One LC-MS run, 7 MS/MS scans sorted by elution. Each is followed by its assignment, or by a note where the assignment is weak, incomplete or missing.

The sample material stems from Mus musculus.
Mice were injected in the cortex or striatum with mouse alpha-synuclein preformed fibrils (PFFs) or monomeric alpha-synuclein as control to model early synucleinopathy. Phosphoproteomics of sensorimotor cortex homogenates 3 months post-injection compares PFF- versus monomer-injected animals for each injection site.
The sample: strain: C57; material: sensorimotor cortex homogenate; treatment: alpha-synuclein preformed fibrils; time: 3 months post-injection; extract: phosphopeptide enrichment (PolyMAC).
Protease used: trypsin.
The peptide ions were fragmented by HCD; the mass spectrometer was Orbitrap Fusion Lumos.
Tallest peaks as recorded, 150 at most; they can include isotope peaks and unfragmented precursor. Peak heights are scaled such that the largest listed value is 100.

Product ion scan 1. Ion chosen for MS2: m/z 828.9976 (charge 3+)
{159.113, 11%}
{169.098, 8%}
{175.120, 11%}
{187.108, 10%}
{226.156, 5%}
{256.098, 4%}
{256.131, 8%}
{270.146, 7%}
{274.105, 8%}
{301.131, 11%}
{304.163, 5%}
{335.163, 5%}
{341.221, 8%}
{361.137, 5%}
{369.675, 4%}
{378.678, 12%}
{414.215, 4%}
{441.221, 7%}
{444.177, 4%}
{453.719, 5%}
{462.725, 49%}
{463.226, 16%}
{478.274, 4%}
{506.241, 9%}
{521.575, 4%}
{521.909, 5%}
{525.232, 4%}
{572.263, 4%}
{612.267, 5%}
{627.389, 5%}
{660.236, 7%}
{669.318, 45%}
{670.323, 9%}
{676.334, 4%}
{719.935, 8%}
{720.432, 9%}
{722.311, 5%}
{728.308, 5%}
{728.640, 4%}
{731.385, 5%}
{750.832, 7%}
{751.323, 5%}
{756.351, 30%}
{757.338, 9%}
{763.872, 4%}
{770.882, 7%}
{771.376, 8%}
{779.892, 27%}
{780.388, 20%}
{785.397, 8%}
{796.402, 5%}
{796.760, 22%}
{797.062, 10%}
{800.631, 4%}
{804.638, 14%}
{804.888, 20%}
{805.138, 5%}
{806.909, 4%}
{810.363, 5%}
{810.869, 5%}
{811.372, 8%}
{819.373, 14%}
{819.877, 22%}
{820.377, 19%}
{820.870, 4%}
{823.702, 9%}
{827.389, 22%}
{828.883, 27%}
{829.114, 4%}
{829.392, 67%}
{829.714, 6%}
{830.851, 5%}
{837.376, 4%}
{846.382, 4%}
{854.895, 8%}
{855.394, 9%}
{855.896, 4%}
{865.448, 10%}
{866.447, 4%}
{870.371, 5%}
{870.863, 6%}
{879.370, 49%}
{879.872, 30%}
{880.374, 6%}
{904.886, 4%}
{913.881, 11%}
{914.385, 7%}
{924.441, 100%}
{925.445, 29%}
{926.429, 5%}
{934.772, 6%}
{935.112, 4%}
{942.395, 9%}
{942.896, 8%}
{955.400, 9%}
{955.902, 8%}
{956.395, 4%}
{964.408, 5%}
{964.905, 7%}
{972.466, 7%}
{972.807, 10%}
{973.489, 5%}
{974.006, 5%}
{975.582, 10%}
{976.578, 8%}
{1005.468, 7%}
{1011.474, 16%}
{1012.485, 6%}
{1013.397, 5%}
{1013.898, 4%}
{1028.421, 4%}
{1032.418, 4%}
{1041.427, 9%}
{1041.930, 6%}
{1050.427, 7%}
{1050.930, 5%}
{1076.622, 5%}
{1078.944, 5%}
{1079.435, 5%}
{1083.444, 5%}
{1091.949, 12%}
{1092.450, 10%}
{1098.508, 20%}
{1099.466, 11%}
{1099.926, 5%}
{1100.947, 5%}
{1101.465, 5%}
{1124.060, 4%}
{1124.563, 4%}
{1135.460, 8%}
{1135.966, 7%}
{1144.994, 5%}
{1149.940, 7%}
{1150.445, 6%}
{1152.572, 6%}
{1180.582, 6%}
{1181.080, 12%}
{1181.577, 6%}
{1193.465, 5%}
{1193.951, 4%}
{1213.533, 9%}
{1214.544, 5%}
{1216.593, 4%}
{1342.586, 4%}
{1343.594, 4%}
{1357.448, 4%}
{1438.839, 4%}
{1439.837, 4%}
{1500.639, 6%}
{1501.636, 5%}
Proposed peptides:
* VSTGDTS[Phospho]PC[Carbamidomethyl]GTEDSSPASPMHER: 98%
Monoisotopic mass: 2483.9570 Da
Precursor mass error: +5.6 ppm
Ion assignments: 175.120 [y1], 304.163 [y2], 441.221 [y3], 572.263 [y4], 669.318 [y5], 335.163 [y5^2], 756.351 [y6], 378.678 [y6^2], 827.389 [y7], 924.441 [y8], 462.725 [y8^2], 1011.474 [y9], 506.241 [y9^2], 1098.508 [y10], 1213.533 [y11], 1342.586 [y12], 722.311 [y13^2], 1500.639 [y14], 750.832 [y14^2], 830.851 [y15^2], 879.370 [y16^2], 1013.397 [y18^2], 1149.940 [y21^2], 1193.465 [y22^2], 187.108 [b2], 369.675 [y6-18^2], 810.363 [y7-17], 453.719 [y8-18^2], 870.371 [y16-18^2], 913.881 [y17-98^2], 964.408 [y18-98^2], 1050.427 [y20-98^2], 1100.947 [y21-98^2], 169.098 [b2-18], 270.146 [b3-18], 159.113 [a2], 256.131 [int SPA], 274.105 [int TGD], 361.137 [int STGD], 660.236 [int PC[Carbamidomethyl]GTED], 463.226 [y8^2 isotope], 670.323 [y5 isotope], 879.872 [y16^2 isotope], 880.374 [y16^2 2nd isotope], 914.385 [y17-98^2 isotope], 925.445 [y8 isotope], 964.905 [y18-98^2 isotope], 1012.485 [y9 isotope], 1013.898 [y18^2 isotope], 1050.930 [y20-98^2 isotope], 1150.445 [y21^2 isotope], 1214.544 [y11 isotope], 1343.594 [y12 isotope], 1501.636 [y14 isotope]

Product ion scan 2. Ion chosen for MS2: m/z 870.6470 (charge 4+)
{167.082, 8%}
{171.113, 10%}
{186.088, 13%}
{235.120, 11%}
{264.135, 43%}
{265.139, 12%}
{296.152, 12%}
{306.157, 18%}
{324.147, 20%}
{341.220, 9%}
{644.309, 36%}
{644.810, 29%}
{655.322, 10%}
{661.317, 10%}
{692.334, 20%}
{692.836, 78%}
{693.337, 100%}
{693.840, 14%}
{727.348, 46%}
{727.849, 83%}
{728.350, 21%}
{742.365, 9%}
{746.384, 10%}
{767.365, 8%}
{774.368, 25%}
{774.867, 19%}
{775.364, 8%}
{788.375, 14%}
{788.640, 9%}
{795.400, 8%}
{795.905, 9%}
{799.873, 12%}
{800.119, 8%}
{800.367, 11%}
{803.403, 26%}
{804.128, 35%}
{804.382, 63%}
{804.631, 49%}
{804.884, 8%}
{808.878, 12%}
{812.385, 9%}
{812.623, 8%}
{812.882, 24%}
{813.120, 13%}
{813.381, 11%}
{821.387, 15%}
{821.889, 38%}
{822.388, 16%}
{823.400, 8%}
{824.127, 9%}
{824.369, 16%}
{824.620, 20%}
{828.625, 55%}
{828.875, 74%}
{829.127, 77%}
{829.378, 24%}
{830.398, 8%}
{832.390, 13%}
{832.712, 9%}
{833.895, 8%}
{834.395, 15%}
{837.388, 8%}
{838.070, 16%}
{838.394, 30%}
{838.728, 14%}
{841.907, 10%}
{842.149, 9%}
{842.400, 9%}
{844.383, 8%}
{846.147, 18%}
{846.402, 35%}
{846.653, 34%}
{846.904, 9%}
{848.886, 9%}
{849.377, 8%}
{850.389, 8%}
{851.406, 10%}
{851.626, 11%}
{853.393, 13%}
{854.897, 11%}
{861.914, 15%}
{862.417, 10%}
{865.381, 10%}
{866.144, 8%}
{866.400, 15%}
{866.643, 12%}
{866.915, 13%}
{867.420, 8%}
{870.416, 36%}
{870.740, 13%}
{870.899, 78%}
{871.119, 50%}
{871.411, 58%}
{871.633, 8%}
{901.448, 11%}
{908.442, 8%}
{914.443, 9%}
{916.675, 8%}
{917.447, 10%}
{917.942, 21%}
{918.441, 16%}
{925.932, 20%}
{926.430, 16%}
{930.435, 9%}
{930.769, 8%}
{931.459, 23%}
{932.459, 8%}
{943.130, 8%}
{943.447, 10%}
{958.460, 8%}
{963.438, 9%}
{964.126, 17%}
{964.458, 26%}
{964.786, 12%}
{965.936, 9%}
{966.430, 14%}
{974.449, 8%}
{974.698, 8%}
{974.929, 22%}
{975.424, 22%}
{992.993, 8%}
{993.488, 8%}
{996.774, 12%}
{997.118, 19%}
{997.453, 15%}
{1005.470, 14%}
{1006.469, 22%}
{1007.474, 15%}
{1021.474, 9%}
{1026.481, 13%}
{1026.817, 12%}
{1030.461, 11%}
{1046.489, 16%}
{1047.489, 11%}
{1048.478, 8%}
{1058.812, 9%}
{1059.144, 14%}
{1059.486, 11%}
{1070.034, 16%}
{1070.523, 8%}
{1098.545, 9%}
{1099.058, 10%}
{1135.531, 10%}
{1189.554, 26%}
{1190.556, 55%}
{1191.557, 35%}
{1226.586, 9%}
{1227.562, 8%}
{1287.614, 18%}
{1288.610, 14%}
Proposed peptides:
* APHWTSASLTEAAAHPHS[Phospho]PEM[Oxidation]KDQGGAGEGLSR: 90%
Monoisotopic mass: 3478.5361 Da
Precursor mass error: +6.5 ppm
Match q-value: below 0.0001
Protein: Microtubule-associated protein 2 (Map2, P20357)
Position in protein: 11-43
Species: Mus musculus
Ion assignments: 746.384 [y8], 803.403 [y9], 931.459 [y10], 1046.489 [y11], 661.317 [y13^2], 774.368 [y15^2], 974.929 [y18^2], 996.774 [y29^3], 1058.812 [y30^3], 828.625 [y31^4], 306.157 [b3], 838.394 [b8], 850.389 [b23^3], 914.443 [y10-17], 742.365 [y15-64^2], 808.878 [y16-98^2], 925.932 [y18-98^2], 917.942 [b18-98^2], 1006.469 [b19-18^2], 846.147 [parent-98^4], 866.144 [parent-18^4], 866.400 [parent-17^4], 774.867 [y15^2 isotope], 775.364 [y15^2 2nd isotope], 828.875 [y31^4 isotope], 829.127 [y31^4 2nd isotope], 829.378 [y31^4 3rd isotope], 846.402 [parent-98^4 isotope], 846.653 [parent-98^4 2nd isotope], 846.904 [parent-98^4 3rd isotope], 866.643 [parent-17^4 isotope], 918.441 [b18-98^2 isotope], 926.430 [y18-98^2 isotope], 932.459 [y10 isotope], 975.424 [y18^2 isotope], 1047.489 [y11 isotope], 1059.144 [y30^3 isotope], 1059.486 [y30^3 2nd isotope]

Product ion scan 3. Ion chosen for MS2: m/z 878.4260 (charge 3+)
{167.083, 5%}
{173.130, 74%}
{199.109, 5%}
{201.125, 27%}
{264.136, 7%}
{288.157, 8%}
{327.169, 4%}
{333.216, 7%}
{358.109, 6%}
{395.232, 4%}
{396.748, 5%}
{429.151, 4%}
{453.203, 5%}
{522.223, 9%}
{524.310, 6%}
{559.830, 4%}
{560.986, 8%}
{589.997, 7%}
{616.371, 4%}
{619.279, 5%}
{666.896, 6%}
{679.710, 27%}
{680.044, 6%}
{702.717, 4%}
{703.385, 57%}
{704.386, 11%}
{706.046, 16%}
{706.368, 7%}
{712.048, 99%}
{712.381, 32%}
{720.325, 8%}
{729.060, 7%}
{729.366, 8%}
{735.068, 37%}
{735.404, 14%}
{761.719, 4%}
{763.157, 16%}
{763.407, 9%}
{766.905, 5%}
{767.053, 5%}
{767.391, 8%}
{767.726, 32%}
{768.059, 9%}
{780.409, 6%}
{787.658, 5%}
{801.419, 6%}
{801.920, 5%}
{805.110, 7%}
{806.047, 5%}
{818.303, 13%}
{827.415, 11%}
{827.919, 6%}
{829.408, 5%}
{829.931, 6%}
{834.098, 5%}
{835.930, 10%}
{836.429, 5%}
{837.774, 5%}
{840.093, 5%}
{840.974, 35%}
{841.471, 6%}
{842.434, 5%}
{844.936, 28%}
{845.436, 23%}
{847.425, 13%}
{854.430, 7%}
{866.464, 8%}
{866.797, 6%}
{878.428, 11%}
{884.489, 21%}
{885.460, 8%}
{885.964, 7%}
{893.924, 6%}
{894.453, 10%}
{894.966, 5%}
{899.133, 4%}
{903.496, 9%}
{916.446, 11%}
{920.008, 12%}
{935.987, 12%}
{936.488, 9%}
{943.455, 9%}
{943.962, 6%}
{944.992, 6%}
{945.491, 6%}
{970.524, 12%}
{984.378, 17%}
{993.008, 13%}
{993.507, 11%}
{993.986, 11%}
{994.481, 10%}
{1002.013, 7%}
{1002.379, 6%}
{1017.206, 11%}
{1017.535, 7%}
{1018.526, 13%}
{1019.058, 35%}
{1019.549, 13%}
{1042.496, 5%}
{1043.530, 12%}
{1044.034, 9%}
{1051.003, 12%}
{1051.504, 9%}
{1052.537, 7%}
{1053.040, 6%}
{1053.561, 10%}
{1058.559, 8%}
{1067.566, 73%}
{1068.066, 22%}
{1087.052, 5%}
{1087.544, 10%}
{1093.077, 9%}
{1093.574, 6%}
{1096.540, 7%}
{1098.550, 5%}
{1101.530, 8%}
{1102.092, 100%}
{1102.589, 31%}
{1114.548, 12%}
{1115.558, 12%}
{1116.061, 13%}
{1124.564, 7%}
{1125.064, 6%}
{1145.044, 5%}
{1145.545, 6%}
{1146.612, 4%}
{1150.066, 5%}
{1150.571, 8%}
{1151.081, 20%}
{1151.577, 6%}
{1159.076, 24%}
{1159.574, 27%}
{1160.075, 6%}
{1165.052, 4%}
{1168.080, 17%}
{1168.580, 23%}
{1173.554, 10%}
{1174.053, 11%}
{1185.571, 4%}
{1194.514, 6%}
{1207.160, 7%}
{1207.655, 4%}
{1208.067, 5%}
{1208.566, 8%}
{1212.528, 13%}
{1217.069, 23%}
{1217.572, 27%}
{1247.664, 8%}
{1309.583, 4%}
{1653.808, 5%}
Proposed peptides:
* SLSGSTNTVSS[Phospho]EGVTKDSIPC[Carbamidomethyl]LSVK: 85%
* SLSGSTNTVS[Phospho]SEGVTKDSIPC[Carbamidomethyl]LSVK: 10%
Monoisotopic mass: 2632.2303 Da
Precursor mass error: +9.8 ppm
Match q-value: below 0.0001
Protein: Syntaxin-binding protein 5-like (Stxbp5l, Q5DQR4)
Position in protein: 588-612
Species: Mus musculus
Ion assignments, taking the likeliest candidate: 333.216 [y3], 703.385 [y6], 903.496 [y8], 1018.526 [y9], 1146.612 [y10], 1247.664 [y11], 766.905 [y14^2], 893.924 [y16^2], 943.455 [y17^2], 993.986 [y18^2], 1051.003 [y19^2], 1101.530 [y20^2], 1145.044 [y21^2], 1173.554 [y22^2], 1217.069 [y23^2], 201.125 [b2], 288.157 [b3], 847.425 [b9], 801.419 [y15-98^2], 844.936 [y16-98^2], 944.992 [y18-98^2], 1002.013 [y19-98^2], 1042.496 [y19-17^2], 1052.537 [y20-98^2], 1124.564 [y22-98^2], 1165.052 [y22-17^2], 1168.080 [y23-98^2], 1208.067 [y23-18^2], 327.169 [b4-18], 829.408 [b9-18], 916.446 [b10-18], 173.130 [a2], 878.428 [parent^3], 704.386 [y6 isotope], 801.920 [y15-98^2 isotope], 845.436 [y16-98^2 isotope], 943.962 [y17^2 isotope], 945.491 [y18-98^2 isotope], 994.481 [y18^2 isotope], 1051.504 [y19^2 isotope], 1053.040 [y20-98^2 isotope], 1125.064 [y22-98^2 isotope], 1145.545 [y21^2 isotope], 1168.580 [y23-98^2 isotope], 1174.053 [y22^2 isotope], 1208.566 [y23-18^2 isotope], 1217.572 [y23^2 isotope]

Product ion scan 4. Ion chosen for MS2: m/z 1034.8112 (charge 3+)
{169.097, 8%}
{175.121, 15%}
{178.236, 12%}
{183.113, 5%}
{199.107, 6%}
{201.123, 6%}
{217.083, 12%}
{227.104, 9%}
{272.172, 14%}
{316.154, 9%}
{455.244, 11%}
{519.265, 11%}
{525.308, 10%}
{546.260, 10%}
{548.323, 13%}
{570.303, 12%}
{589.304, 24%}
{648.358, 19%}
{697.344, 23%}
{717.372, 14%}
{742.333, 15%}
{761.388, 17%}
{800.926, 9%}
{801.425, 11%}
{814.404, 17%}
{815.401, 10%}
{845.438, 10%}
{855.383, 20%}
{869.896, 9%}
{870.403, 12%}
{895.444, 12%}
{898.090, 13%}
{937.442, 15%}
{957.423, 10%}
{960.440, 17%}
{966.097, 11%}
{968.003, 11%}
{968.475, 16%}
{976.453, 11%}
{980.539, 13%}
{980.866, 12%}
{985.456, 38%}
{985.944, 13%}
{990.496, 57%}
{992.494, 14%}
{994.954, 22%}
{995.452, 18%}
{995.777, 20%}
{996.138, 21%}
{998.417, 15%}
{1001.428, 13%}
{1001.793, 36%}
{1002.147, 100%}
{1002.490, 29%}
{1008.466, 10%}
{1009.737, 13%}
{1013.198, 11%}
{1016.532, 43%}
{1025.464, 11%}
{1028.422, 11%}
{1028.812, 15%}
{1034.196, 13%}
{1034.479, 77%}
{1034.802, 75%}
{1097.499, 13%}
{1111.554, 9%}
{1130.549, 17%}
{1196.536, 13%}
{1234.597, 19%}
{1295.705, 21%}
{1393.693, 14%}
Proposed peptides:
* ALQSHSSPEC[Carbamidomethyl]KEEPEPLS[Phospho]PELEYIPR: 90%
Monoisotopic mass: 3101.4053 Da
Precursor mass error: +2.1 ppm
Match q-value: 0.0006
Protein: Probable thioesterase PNKD (Pnkd, Q69ZP3)
Position in protein: 40-65
Species: Mus musculus
Ion assignments: 175.121 [y1], 272.172 [y2], 548.323 [y4], 1016.532 [y8], 1393.693 [y11], 697.344 [y11^2], 1196.536 [y19^2], 937.442 [b9], 742.333 [b13^2], 855.383 [b15^2], 960.440 [b17^2], 1295.705 [y11-98], 648.358 [y11-98^2], 761.388 [y13-98^2], 1234.597 [y21-98^2], 519.265 [b5-18], 994.954 [b18-98^2], 1002.147 [parent-98^3], 1028.812 [parent-18^3], 199.107 [int PE-28], 227.104 [int PE], 995.452 [b18-98^2 isotope], 1002.490 [parent-98^3 isotope]

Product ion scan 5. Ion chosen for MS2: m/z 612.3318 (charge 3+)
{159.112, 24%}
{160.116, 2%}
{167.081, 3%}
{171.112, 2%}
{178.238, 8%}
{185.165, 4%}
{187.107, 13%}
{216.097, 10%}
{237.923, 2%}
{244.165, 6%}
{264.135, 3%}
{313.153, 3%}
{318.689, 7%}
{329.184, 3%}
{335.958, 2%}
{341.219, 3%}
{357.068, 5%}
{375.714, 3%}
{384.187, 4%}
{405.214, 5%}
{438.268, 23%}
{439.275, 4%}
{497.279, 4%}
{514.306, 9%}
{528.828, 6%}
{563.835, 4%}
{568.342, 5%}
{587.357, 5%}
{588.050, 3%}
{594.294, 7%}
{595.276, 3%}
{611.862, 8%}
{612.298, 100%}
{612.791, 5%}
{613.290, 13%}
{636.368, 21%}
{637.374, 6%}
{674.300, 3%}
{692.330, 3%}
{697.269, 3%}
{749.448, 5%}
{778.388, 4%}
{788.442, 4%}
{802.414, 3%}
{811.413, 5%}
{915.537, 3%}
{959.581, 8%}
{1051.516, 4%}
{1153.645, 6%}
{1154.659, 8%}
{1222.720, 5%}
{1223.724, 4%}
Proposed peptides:
* SVSQLPS[Phospho]PPLLPTPPPK: 70%
* SVS[Phospho]QLPSPPLLPTPPPK: 25%
Protein: Phosphatase and actin regulator 3 (Phactr3, Q8BYK5)
Position in protein: 223-239
Species: Mus musculus
Ion assignments, taking the likeliest candidate: 244.165 [y2], 341.219 [y3], 171.112 [y3^2], 438.268 [y4], 636.368 [y6], 318.689 [y6^2], 749.448 [y7], 959.581 [y9], 528.828 [y10^2], 187.107 [b2], 1222.720 [y12-98], 384.187 [b4-18], 497.279 [b5-18], 159.112 [a2], 216.097 [int SQ], 160.116 [a2 isotope], 439.275 [y4 isotope], 637.374 [y6 isotope], 1223.724 [y12-98 isotope]

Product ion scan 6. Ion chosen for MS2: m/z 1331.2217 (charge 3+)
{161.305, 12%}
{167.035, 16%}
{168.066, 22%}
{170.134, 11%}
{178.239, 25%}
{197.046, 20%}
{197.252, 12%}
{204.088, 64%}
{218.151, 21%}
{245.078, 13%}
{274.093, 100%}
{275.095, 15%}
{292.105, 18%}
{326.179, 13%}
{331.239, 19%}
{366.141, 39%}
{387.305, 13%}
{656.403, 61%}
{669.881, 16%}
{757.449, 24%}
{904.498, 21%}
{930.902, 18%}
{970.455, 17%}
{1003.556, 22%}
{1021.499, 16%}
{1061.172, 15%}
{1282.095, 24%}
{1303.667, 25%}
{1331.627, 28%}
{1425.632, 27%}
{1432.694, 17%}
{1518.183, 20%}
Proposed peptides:
* IDEPNT[Phospho]PYHNMIGDDEDAYSDSEGNEVM[Oxidation]TPDILAK: 40%
* IDEPNTPYHNMIGDDEDAYS[Phospho]DSEGNEVM[Oxidation]TPDILAK: 15%
* IDEPNTPYHNMIGDDEDAYSDS[Phospho]EGNEVM[Oxidation]TPDILAK: 5%
Ion assignments, taking the likeliest candidate: 218.151 [y2], 331.239 [y3], 656.403 [y6], 757.449 [y7], 904.498 [y8], 1003.556 [y9], 1303.667 [y12], 1432.694 [y13]

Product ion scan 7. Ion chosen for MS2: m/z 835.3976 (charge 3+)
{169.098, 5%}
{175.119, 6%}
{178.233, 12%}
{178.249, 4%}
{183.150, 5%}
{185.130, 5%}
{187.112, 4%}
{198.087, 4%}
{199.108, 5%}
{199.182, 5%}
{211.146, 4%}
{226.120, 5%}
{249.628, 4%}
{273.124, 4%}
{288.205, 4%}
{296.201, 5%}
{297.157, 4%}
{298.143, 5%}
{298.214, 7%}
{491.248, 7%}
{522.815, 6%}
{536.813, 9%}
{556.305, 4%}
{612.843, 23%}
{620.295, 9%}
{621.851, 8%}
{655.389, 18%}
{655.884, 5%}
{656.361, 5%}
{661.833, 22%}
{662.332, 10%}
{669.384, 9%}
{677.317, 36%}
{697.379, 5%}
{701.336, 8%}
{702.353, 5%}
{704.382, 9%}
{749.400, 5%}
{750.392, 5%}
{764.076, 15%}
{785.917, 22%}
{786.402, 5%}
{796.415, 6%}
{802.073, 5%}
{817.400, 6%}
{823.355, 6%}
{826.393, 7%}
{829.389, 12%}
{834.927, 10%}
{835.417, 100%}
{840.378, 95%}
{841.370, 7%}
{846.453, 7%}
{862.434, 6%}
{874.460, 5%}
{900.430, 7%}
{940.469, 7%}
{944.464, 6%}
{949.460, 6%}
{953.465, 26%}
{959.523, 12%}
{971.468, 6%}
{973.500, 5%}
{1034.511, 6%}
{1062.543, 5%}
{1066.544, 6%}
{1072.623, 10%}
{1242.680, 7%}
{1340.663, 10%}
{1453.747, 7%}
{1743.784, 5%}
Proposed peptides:
* LALLIHNDS[Phospho]LTS[Phospho]LIYGEQSEK: 55%
* LALLIHNDS[Phospho]LT[Phospho]SLIYGEQSEK: 40%
Protein: Osmosensitive cation channel TMEM63C (Tmem63c, Q8CBX0)
Position in protein: 67-87
Species: Mus musculus
Ion assignments, taking the likeliest candidate: 491.248 [y4], 620.295 [y5], 677.317 [y6], 840.378 [y7], 953.465 [y8], 1066.544 [y9], 185.130 [b2], 298.214 [b3], 823.355 [y7-17], 959.523 [b9-98], 1072.623 [b10-98], 536.813 [b10-98^2], 1340.663 [b12-98], 1453.747 [b13-98], 829.389 [parent-18^3]